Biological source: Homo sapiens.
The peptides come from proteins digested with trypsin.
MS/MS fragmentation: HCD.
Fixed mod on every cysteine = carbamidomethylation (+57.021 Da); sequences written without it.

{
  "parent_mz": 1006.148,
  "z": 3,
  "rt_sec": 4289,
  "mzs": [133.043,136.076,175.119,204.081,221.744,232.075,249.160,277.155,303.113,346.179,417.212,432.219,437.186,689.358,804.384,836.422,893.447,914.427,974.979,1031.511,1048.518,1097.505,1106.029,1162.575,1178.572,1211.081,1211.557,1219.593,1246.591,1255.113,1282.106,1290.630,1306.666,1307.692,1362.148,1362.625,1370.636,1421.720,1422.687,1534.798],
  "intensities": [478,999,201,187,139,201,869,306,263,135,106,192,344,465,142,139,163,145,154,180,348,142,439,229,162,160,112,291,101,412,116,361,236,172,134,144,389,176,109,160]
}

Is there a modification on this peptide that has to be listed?
No reportable modification.

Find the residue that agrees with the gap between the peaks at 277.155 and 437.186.
Observed 160.031, residue mass 160.031, matched to cysteine (C) with carbamidomethylation.

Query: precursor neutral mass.
3015.422 Da [(m/z − 1.00728) × 3].

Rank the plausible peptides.
* YLCAANIDFYNHLDKFNIDKEAGER - firm

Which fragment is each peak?
175.12: y1, 432.22: y4, 689.36: y6, 804.38: y7, 1031.51: y9, 1178.57: y10, 1306.67: y11, 1421.72: y12, 1534.80: y13, 836.42: y14++, 893.45: y15++, 974.98: y16++, 1048.52: y17++, 1106.03: y18++, 1162.58: y19++, 1219.59: y20++, 1255.11: y21++, 1290.63: y22++, 1370.64: y23++, 277.16: b2, 437.19: b3, 1097.51: y18-NH3++, 1211.08: y20-NH3++, 1246.59: y21-NH3++, 1282.11: y22-NH3++, 249.16: a2, 204.08: int CA-CO, 232.08: int CA, 303.11: int CAA, 133.04: imm C(cam), 136.08: imm Y

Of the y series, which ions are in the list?
y1, y4, y6, y7, y9, y10, y11, y12, y13, y14, y15, y16, y17, y18, y19, y20, y21, y22 and y23.

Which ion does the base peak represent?
What appears at m/z 136.076 is imm Y, namely the immonium ion of tyrosine.

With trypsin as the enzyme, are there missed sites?
2 in total, after K15 and K20.

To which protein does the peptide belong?
Glycogen [starch] synthase, liver (GYS2, P54840), residues 212 to 236.